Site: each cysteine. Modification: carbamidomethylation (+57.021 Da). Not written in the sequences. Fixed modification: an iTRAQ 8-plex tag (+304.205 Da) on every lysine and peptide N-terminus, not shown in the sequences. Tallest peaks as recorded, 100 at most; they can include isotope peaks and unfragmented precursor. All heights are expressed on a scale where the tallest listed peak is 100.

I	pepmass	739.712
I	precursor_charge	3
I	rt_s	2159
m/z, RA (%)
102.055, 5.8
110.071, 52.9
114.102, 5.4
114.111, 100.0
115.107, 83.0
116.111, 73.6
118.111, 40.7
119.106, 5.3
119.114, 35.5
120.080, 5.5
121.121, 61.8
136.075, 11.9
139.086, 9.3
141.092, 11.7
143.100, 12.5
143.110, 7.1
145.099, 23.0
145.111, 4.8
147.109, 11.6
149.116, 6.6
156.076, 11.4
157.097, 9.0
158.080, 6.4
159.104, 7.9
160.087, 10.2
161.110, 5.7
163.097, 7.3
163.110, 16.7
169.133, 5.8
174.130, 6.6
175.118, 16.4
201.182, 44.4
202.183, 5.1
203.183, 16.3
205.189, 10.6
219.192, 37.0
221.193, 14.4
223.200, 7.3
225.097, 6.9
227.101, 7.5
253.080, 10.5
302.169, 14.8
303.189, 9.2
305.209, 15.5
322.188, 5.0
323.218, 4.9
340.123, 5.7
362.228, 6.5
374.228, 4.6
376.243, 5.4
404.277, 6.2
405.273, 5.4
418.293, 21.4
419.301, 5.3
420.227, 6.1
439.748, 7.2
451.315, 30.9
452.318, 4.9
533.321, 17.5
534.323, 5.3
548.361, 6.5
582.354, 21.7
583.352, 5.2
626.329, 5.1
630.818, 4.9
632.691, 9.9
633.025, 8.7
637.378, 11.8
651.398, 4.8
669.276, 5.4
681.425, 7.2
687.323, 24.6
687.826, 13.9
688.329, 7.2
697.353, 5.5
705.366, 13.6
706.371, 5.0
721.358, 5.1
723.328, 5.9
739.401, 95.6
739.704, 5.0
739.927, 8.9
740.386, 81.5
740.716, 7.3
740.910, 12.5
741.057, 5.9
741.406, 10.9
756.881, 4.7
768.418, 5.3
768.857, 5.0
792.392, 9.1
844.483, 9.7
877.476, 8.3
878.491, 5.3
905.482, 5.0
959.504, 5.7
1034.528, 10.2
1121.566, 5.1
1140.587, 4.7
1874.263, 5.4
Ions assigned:
102.06	E immonium
110.07	H immonium
114.10	tag reporter
114.11	tag reporter
115.11	tag reporter
116.11	tag reporter
118.11	tag reporter
119.11	tag reporter
119.11	tag reporter
121.12	tag reporter
136.08	Y immonium
305.21	tag ion
340.12	int(SHD)
418.29	b1
451.32	y1
452.32	y1+i
533.32	b2
534.32	b2+i
582.35	y2
681.43	y3
687.32	b10²⁺
687.83	b10²⁺+i
688.33	b10²⁺+2i
705.37	b4
706.37	b4+i
756.88	y10²⁺
768.86	b11²⁺
792.39	b5
844.48	y4
905.48	b6
959.50	y5
1034.53	b7
1121.57	b8
Putative peptide: IDGN(deam)SLESHDYVMK (prob. 98%)
Intensity explained: 48%
Bond coverage: 12 of 13
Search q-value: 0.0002
From protein: Endoplasmic reticulum-Golgi intermediate compartment protein 1 (C7M84_014981, A0A423SS11)
Position in protein: 178-191
Taxon: Penaeus vannamei
Measured neutral mass: 2216.114 Da

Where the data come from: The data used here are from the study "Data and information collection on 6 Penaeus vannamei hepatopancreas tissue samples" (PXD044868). The sample is from Penaeus vannamei. Hepatopancreas protein extraction, iTRAQ labelling of pooled subgroups (3 per group), LC-MS/MS on a Q Exactive HF. Recorded for this sample: material: hepatopancreas; treatment: white spot syndrome virus infection; time: 12 h post infection. Peptides were produced with trypsin as the protease. Instrument of acquisition: Q Exactive HF.